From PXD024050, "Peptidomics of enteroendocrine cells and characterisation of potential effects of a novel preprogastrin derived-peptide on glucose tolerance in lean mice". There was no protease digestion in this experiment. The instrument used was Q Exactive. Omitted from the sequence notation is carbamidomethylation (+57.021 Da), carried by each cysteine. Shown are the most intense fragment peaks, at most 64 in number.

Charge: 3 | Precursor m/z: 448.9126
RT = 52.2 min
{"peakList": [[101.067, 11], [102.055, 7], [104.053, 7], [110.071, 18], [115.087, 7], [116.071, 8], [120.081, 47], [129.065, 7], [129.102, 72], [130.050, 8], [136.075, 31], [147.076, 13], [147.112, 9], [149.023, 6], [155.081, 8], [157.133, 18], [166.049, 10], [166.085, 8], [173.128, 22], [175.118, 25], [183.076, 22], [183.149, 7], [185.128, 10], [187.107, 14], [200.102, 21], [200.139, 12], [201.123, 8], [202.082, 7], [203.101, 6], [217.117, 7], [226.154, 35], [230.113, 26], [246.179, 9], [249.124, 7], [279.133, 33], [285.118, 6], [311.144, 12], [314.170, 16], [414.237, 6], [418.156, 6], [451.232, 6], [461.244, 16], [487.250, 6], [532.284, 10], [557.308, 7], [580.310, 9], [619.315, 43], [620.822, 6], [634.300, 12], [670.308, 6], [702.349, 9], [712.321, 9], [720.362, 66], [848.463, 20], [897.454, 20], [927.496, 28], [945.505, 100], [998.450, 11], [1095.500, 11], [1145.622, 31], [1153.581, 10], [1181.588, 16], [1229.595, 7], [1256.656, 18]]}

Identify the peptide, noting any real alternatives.
AQSLPKTSASQAR (0.99)

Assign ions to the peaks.
* 175.118 = y1
* 183.076 = b2-NH3
* 200.102 = b2
* 461.244 = y4
* 532.284 = y5
* 619.315 = y6
* 702.349 = y7-H2O
* 720.362 = y7
* 848.463 = y8
* 927.496 = y9-H2O
* 945.505 = y9
* 1145.622 = y11
* 1153.581 = b12-NH3
* 1256.656 = y12-NH3

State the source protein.
Smoothelin (Smtn, Q921U8), residues 758 to 770.

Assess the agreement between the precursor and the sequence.
Expected m/z 448.9125; deviation +0.2 ppm.

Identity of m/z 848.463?
That's y8 at m/z 848.463, in other words the last 8 residues (KTSASQAR), charge 1+.

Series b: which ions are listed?
b2.